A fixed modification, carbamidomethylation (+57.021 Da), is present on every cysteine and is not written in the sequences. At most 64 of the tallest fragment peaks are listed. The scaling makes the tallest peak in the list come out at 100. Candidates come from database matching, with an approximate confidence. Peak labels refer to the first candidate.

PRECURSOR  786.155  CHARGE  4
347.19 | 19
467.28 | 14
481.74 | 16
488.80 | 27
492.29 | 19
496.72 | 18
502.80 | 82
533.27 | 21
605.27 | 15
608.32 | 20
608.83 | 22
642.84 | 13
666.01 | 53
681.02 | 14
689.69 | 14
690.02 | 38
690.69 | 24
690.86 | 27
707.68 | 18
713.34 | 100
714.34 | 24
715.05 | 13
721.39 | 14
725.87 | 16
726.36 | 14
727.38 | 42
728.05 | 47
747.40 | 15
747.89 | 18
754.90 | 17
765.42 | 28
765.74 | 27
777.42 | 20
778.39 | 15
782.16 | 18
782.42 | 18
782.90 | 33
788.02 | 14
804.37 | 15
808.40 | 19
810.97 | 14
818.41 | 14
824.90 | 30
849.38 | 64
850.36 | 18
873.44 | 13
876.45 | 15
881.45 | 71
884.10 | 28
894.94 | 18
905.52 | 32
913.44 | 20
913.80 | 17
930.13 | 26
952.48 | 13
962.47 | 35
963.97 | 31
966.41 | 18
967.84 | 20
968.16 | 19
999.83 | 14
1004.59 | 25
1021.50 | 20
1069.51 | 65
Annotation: y3 at 347.19 | y8^2 at 481.74 | b5 at 492.29 | b10^2 at 502.80 | y4 at 533.27 | b12^2 at 608.83 | b19^3 at 666.01 | b20^3 at 689.69 | y12^2 at 690.86 | y19^3 at 713.34 | y26^4 at 725.87 | b21^3 at 727.38 | y13^2 at 747.40 | b8 at 777.42 | b16^2 at 824.90 | y7 at 849.38 | b17^2 at 881.45 | y24^3 at 884.10 | b9 at 905.52 | y8 at 962.47 | b10 at 1004.59 | y19^2 at 1069.51
Peptide call: AGLLHDIGKVPDTESDLPHALLGMQWAEK
Match confidence: 90%
Modified residues: none | Calculated mass: 3140.5965 Da | Share of listed intensity explained: 50% | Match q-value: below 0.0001 | Source protein: Ribonuclease Y (rny, A0A444VW74) | Position in protein: 363-391 | Precursor neutral mass: 3140.591 Da | Order taken from the database: A1-L3, L4-H5, D6-G8, P11-D12, T13-D16, P18-H19, G23-Q25, A27-K29

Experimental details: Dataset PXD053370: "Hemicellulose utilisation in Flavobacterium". Species sampled: Flavobacterium sp. F52. The peptides result from digestion with trypsin. The measurements were made on Orbitrap Fusion.